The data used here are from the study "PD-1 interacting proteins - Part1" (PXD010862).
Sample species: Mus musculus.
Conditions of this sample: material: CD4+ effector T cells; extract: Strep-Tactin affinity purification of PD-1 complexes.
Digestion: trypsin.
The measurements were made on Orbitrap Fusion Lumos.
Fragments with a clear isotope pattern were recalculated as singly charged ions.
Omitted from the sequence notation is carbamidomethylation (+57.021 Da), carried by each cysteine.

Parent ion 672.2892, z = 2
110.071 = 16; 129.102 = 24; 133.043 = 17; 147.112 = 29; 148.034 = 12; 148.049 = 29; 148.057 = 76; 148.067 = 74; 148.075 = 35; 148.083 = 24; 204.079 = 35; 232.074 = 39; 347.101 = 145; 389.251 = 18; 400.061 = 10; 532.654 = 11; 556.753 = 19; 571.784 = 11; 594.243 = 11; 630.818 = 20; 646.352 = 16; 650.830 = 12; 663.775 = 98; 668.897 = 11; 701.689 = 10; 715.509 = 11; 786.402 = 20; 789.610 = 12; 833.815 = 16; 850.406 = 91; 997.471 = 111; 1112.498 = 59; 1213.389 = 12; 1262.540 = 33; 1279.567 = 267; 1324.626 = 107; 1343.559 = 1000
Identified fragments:
y1 147.11
y3 389.25
y6 646.35
y8 850.41
y9 997.47
y10 1112.50
y10++ 556.75
b2 232.07
b3 347.10
y1-H2O 129.10
a1 133.04
a2 204.08
prec-NH3++ 663.78
prec 1343.56
Possible identities:
1) CADFGM[Oxidation]AADKNK (confidence 0.99)
PTMs: oxidation on M6
Formula: C54H86N16O20S2
Theoretical neutral mass: 1342.5646 Da
Precursor mass error: -0.5 ppm
Backbone bonds with an ion: 6 of 11
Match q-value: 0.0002
Precursor neutral mass: 1342.564 Da
Order taken from the database: C1-A2, G5-M6, A7-D9, K10-N11